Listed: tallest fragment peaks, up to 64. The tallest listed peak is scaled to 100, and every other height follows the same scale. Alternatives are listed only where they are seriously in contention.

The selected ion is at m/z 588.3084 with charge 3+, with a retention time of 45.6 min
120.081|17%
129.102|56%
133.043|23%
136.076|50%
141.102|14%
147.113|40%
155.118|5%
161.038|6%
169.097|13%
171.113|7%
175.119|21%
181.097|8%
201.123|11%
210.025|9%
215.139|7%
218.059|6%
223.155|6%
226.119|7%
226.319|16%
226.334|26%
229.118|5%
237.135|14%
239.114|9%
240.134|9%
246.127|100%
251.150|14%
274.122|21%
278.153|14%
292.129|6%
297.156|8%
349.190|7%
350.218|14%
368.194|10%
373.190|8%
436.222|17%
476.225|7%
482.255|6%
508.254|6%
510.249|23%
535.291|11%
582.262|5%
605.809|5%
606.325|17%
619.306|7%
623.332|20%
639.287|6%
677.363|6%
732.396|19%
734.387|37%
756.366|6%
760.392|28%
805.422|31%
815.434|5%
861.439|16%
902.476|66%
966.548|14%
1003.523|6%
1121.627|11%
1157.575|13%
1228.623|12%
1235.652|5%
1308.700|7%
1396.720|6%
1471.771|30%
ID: C(cam)IVHIHTPAGAAVSAMK - almost certain
Modifications: carbamidomethylation on C1
Calculated mass: 1761.9018 Da
Error: +0.9 ppm
Share of listed intensity explained: 72%
Cleavages seen: 15 of 16
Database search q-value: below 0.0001
Protein: Alpha-adducin (Add1, Q63028)
Protein positions: 236-252
Organism: Rattus norvegicus
Stretches of unproven order: C1-I2
Fragment matches:
129.102  y_1-H2O+
133.043  a_1+
141.102  int(PA-CO)
147.113  y_1+
169.097  int(PA)
171.113  int(AV)
223.155  int(HI-CO)
226.119  int(PAG)
237.135  int(VH)
239.114  int(HT)
246.127  a_2+
251.150  int(HI)
274.122  b_2+
278.153  y_2+
297.156  int(PAGA)
349.190  y_3+
350.218  int(IVH)
368.194  int(PAGAA)
373.190  b_3+
436.222  y_4+
482.255  a_4+
510.249  b_4+
535.291  y_5+
605.809  b_12-H2O++
606.325  y_6+
623.332  b_5+
677.363  y_7+
732.396  a_6+
734.387  y_8+
760.392  b_6+
805.422  y_9+
861.439  b_7+
902.476  y_10+
1003.523  y_11+
1228.623  b_12+
1235.652  y_13-H2O+
1396.720  b_14-H2O+
1471.771  y_15-H2O+

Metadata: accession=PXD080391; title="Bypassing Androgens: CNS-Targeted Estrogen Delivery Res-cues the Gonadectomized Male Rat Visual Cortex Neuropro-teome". The biological material was derived from Rattus norvegicus. Visual cortex homogenized in 8 M urea, reduced, alkylated, trypsin digested, C18 cleanup; nanoLC on PepMap Neo C18 with Orbitrap Exploris 480, positive mode, DDA (90 min gradient) and DIA (60 min, variable 8 m/z windows). Conditions of this sample: strain: Brown Norway; material: visual cortex; treatment: orchiectomy. Protease used: trypsin. Measured on Orbitrap Exploris 480.